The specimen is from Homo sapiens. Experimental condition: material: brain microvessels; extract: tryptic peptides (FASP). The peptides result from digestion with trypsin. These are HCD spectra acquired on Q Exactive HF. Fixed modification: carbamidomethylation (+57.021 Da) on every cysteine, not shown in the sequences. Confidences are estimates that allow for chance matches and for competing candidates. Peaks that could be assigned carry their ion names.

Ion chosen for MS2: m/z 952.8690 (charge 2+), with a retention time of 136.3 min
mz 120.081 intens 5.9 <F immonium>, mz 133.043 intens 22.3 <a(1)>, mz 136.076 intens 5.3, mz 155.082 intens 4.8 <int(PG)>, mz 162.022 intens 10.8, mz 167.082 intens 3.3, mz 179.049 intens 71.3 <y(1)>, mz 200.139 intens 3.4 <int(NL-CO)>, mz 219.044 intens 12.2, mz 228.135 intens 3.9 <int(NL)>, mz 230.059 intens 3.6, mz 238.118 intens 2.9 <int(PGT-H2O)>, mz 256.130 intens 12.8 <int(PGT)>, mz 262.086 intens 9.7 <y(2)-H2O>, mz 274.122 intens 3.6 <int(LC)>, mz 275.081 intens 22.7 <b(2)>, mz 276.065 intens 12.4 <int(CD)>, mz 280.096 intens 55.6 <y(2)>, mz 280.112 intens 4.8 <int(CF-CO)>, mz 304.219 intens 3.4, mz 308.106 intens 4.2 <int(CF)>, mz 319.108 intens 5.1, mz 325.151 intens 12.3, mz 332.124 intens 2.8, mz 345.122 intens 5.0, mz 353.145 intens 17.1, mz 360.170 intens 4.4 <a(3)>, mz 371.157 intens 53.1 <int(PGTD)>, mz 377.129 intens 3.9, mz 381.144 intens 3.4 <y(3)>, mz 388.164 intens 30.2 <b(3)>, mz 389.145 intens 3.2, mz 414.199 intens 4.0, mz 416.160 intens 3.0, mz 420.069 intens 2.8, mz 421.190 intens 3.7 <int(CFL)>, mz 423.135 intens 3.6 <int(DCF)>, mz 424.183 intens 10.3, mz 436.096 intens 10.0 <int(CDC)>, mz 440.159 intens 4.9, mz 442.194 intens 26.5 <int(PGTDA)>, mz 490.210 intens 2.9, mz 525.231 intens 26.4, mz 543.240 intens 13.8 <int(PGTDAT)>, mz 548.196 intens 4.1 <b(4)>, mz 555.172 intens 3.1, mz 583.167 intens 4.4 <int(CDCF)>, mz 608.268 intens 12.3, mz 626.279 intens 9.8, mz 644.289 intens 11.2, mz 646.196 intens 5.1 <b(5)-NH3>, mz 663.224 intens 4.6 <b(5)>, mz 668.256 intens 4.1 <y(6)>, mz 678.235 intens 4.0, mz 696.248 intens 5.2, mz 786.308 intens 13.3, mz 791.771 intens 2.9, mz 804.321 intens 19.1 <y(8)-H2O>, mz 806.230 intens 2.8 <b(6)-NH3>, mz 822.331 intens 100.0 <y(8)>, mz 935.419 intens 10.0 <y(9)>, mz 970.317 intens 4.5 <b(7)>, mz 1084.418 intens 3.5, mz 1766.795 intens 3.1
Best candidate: CNLCDCFLPGTDATTC 99%
Calculated mass: 1903.7209 Da
Error: +1.3 ppm
Backbone bonds with an ion: 10 of 15
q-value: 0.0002
Protein: Laminin subunit alpha-2 (LAMA2, P24043)
Location: 1103-1118
Neutral mass: 1903.723 Da
Termini: one end was not made by the enzyme